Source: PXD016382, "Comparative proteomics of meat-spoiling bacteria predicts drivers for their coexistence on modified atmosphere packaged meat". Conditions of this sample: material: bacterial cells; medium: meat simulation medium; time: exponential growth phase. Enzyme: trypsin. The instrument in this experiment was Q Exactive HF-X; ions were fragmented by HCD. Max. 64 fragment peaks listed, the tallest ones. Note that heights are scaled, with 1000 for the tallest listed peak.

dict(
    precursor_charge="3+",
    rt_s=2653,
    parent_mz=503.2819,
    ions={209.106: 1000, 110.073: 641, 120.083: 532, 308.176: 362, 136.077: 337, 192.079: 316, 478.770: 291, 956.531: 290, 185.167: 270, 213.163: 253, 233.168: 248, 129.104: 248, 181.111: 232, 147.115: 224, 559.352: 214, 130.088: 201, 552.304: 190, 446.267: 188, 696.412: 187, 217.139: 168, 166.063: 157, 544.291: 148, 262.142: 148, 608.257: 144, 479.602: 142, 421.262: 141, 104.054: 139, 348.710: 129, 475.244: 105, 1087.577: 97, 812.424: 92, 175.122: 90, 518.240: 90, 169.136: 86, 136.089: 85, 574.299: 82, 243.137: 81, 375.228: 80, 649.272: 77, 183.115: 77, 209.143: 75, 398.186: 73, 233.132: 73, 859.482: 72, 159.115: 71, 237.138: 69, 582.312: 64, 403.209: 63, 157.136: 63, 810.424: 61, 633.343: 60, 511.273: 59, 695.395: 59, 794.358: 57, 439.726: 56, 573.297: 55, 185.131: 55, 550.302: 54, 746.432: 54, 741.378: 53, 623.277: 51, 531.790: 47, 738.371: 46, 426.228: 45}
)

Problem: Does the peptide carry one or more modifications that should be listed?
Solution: No, nothing to report.

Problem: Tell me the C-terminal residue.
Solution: That is lysine (K).

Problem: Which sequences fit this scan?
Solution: AHVIMPYHIALDK, 99%

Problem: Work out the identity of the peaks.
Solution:
mz,ion
209.106,b2
110.073,immonium H
308.176,b3
136.077,immonium Y
478.770,y8^2
956.531,y8
185.167,internal VI-CO
213.163,internal VI
129.104,y1-H2O
181.111,a2
147.115,y1
559.352,y5
130.088,y1-NH3
552.304,b5
446.267,y4
696.412,y6
544.291,y9^2
262.142,y2
479.602,y12^3
421.262,b4
104.054,immonium M
348.710,y6^2
475.244,b8^2
1087.577,y9
812.424,b7
375.228,y3
209.143,internal HV-CO
398.186,internal PYH
859.482,y7
237.138,internal HV
582.312,internal PYHIA
157.136,internal IA-CO
511.273,internal PYHI
695.395,internal PYHIAL
185.131,internal IA
531.790,b9^2
Probable second peptide in the scan: IPDHVAIIMDGNGR (3+), giving y1 175.122, y4 403.209, y5 518.240, b6 633.343, b7 746.432